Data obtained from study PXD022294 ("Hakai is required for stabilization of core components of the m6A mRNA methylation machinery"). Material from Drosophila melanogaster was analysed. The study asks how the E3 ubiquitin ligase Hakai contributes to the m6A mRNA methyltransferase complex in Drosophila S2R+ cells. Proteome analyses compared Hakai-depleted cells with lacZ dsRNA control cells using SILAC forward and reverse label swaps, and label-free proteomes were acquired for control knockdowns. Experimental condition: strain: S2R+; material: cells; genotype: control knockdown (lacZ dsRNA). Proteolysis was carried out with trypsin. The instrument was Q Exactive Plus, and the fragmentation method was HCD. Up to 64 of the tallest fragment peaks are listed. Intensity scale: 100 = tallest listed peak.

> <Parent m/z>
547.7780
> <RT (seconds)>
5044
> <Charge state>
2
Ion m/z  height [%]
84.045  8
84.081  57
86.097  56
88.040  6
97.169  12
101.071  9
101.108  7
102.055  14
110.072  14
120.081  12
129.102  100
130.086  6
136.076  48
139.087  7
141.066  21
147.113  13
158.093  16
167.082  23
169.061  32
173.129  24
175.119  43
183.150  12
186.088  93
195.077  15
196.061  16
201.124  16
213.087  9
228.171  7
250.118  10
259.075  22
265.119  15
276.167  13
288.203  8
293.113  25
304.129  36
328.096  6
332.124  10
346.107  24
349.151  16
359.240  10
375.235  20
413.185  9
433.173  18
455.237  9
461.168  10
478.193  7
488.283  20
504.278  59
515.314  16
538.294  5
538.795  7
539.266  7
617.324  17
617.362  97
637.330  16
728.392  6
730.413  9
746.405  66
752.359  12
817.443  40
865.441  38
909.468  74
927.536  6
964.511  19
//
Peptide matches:
1) ANYEIEVTR [99%]
Intensity explained: 53%; Bonds covered: 7 of 8; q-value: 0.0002; Precursor neutral mass: 1093.541 Da
Fragment assignments: y5 at 617.362, b2 at 186.088, y7 at 909.468, y6 at 746.405, y4 at 504.278, imm L/I at 86.097, imm Y at 136.076, y1 at 175.119, b2-NH3 at 169.061, YE internal at 293.113, VT-CO internal at 173.129, y3 at 375.235, a2 at 158.093, b3 at 349.151, VT internal at 201.124, YE-CO internal at 265.119, imm E at 102.055, y2 at 276.167, b4-NH3 at 461.168, b3-NH3 at 332.124, y7^2+ at 455.237, imm E-H2O at 84.045, b4 at 478.193, precursor-NH3^2+ at 539.266, y6-H2O at 728.392
Another precursor seems to contribute: EM[+15.9949]SLEEAIR (2+), giving y2 at 288.203, y3 at 359.240, y4 at 488.283, y5 at 617.324, y6 at 730.413, y7 at 817.443